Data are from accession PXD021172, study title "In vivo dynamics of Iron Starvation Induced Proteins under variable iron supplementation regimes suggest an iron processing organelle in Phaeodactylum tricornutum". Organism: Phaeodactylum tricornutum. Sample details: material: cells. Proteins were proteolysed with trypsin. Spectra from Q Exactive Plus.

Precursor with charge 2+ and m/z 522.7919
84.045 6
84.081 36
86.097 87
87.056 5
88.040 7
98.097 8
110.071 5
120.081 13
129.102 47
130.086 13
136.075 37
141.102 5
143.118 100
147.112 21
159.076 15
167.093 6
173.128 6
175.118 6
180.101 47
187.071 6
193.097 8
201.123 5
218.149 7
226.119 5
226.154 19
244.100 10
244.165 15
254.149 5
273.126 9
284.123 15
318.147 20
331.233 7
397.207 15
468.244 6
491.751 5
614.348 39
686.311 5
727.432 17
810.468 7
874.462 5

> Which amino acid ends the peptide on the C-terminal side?
K, lysine.

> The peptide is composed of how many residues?
Number of residues: 9.

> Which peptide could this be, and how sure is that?
(cam)-LM(ox)LPGELAK
Estimated confidence: high

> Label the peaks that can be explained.
84.045 imm(E-H2O) | 84.081 imm(K-NH3) | 86.097 imm(L/I) | 129.102 y1-H2O | 130.086 y1-NH3 | 143.118 a1 | 147.112 y1 | 159.076 internal GE-CO | 187.071 internal GE | 201.123 y2-NH3 | 218.149 y2 | 254.149 b2-CH4SO | 284.123 internal PGE | 318.147 b2 | 331.233 y3 | 397.207 internal LPGE | 468.244 internal PGELA | 614.348 y6 | 727.432 y7 | 810.468 y8-CH4SO | 874.462 y8